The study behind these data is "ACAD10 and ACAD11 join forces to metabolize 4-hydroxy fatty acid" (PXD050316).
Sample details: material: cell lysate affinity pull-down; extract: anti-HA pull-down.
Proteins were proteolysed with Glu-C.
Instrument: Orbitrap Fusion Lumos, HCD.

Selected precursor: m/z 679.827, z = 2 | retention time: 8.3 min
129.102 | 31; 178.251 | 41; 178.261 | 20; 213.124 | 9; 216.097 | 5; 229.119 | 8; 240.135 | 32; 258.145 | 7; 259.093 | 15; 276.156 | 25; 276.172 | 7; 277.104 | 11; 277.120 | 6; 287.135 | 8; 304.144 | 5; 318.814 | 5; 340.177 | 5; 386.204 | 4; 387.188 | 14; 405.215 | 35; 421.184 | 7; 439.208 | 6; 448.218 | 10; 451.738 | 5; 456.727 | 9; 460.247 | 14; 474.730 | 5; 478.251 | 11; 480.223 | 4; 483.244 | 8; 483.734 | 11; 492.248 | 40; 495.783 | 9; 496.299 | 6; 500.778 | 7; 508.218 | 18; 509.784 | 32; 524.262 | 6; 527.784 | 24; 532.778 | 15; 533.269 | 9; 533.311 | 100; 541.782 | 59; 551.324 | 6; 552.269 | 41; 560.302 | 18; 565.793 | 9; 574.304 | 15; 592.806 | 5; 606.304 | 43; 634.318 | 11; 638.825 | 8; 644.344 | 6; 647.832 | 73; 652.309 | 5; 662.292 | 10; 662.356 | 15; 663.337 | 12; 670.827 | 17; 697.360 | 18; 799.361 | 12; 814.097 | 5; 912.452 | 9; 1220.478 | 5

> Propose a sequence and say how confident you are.
  M(ox)RQKHSQAVEE	confident

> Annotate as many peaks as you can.
- parent-CH4SO(2+), 647.832
- b9(2+), 541.782
- b10(2+), 606.304
- b8(2+), 492.248
- b4, 560.302
- b5, 697.360
- parent-H2O(2+), 670.827
- b9-H2O(2+), 532.778
- y2-H2O, 259.093
- y7, 799.361
- y2, 277.104
- b8-NH3(2+), 483.734
- b7-NH3(2+), 448.218
- b7(2+), 456.727
- b9-NH3(2+), 533.269
- b7, 912.452
- b8-H2O(2+), 483.244
- internal SQA, 287.135
- b4-CH4SO, 496.299
- b2, 304.144
- b5-H2O(2+), 340.177
- internal SQAV, 386.204